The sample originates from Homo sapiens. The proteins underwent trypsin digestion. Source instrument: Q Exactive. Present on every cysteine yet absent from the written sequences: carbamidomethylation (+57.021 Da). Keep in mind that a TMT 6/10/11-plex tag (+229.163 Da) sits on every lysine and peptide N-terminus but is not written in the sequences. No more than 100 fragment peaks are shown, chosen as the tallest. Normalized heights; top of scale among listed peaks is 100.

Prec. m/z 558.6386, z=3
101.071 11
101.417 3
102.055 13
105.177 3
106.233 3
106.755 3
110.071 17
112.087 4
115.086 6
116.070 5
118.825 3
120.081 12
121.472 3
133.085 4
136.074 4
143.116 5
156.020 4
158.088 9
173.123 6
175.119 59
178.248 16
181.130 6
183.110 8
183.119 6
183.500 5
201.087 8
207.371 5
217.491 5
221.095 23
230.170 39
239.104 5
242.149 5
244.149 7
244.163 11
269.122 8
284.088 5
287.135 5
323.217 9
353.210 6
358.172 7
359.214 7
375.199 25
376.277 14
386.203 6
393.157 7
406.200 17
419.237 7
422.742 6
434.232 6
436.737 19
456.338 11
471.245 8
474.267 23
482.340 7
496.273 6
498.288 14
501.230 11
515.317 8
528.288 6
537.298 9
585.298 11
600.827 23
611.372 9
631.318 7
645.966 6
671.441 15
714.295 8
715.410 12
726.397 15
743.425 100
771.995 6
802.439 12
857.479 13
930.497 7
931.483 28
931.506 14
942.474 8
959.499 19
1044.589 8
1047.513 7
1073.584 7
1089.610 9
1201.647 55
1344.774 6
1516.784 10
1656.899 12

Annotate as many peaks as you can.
{"y1": 175.12, "y3": 375.20, "y4": 474.27, "y6": 715.41, "y7": 802.44, "y8": 931.48, "b2": 515.32, "b4": 743.43, "b5++": 436.74, "b6": 959.50, "b8++": 600.83, "y2-NH3": 287.14, "y3-NH3": 358.17, "y5-NH3": 585.30, "b2-NH3": 498.29, "b3-NH3": 611.37, "b4-NH3": 726.40, "b6-NH3": 942.47, "b6-H2O++": 471.25, "b7-NH3++": 528.29, "a6": 931.51, "int. AE": 201.09, "int. LQ": 242.15, "Q immonium": 101.07, "E immonium": 102.06, "R-NH3 immonium": 112.09, "whole tag": 230.17}

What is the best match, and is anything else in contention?
#1 RELDESLQVAER	very strong, 99%

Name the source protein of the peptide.
Clusterin (CLU, P10909), residues 325 to 336.

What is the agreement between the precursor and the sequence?
The mass error is -0.4 ppm, as the calculated m/z is 558.6388.

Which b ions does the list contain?
b2, b4, b5, b6 and b8.

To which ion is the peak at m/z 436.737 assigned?
At m/z 436.737: b5++, corresponding to the first 5 residues (RELDE), charge 2+.